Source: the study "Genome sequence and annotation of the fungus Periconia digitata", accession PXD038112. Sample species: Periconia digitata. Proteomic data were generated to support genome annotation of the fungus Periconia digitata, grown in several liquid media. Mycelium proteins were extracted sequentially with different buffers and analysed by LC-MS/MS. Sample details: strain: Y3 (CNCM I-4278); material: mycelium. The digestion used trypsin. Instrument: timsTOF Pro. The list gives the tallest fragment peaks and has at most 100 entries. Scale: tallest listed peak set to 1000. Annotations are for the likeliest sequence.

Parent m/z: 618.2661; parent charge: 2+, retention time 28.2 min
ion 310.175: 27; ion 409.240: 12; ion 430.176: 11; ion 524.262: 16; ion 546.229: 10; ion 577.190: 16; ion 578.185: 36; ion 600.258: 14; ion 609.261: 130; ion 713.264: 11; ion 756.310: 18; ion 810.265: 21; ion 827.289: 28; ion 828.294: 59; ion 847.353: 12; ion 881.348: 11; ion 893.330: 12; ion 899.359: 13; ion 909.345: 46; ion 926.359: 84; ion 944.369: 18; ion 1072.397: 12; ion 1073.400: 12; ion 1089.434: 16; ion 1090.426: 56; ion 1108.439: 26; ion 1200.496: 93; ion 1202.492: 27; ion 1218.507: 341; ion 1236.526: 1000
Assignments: y2+ 310.175, y3+ 409.240, y4+ 577.190, b7+ 827.289, b8+ 926.359, b9+ 1089.434, y9-NH3+ 1090.426, b4-NH3+ 430.176, b7-NH3+ 810.265, b8-NH3+ 909.345, b9-NH3+ 1072.397, p-H2O++ 609.261, b9-NH3+ 13C 1073.400
Ranked matches:
1. QFNGLVDVYK + an iron(III) ion in place of three protons (+52.911 Da) (site open) - 0.40
2. something unlisted - 0.60
Observed mass: 1234.518 Da